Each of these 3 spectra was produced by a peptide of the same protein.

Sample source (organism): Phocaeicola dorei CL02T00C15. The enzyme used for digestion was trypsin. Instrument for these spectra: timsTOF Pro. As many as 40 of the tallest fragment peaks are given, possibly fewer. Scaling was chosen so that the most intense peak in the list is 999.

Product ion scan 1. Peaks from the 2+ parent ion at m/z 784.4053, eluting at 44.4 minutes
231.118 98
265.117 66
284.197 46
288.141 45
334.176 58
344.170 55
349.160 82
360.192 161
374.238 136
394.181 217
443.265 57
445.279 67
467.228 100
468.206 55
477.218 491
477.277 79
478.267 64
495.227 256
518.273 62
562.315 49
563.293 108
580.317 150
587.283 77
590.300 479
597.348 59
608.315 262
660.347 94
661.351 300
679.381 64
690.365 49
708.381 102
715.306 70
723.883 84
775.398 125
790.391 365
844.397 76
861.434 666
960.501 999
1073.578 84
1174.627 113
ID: MVYTIVAESEANLK (99%)
Matched peaks: 231.12 b2; 265.12 YT internal; 284.20 IVA internal; 374.24 y3; 394.18 b3; 445.28 y4; 477.22 b4-H2O; 495.23 b4; 580.32 a5; 590.30 b5-H2O; 608.32 b5; 660.35 y12-H2O^2+; 661.35 y6; 775.40 p-H2O^2+; 790.39 y7; 844.40 y8-NH3; 861.43 y8; 960.50 y9; 1073.58 y10; 1174.63 y11

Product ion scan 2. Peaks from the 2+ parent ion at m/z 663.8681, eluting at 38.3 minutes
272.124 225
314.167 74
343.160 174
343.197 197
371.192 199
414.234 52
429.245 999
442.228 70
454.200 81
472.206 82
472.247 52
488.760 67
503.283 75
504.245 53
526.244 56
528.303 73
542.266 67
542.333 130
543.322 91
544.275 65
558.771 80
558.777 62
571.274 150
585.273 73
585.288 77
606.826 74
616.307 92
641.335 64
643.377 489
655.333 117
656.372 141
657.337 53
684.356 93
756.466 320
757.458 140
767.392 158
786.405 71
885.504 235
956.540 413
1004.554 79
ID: VGDVAEITIPQGK (99%)
Matched peaks: 272.12 b3; 343.16 GDVA internal; 343.20 a4; 371.19 b4; 414.23 a5; 429.25 y4; 442.23 b5; 528.30 y10^2+; 542.33 y5; 571.27 b6; 643.38 y6; 684.36 b7; 756.47 y7; 767.39 b8-H2O; 885.50 y8; 956.54 y9

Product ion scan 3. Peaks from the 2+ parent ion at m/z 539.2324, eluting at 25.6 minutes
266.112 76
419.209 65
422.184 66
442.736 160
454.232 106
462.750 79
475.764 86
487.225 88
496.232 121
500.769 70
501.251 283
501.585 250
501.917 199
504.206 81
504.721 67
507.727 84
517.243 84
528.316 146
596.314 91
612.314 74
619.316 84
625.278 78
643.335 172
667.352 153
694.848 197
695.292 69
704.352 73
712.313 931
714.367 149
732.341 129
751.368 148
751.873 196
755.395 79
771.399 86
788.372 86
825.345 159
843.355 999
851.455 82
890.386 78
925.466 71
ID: AYMSEEGYK (99%)
Matched peaks: 422.18 y7^2+; 496.23 y4; 625.28 y5; 695.29 y6-NH3; 712.31 y6; 825.35 y7-H2O; 843.36 y7

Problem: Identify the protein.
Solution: Transcription elongation factor GreA (greA, A0A5C6KY79).

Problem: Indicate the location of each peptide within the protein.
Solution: AYMSEEGYK (2-10), MVYTIVAESEANLK (100-113), VGDVAEITIPQGK (132-144).

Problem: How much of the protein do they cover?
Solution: Of the 154 residues in the protein, the peptides cover 36, or 23%.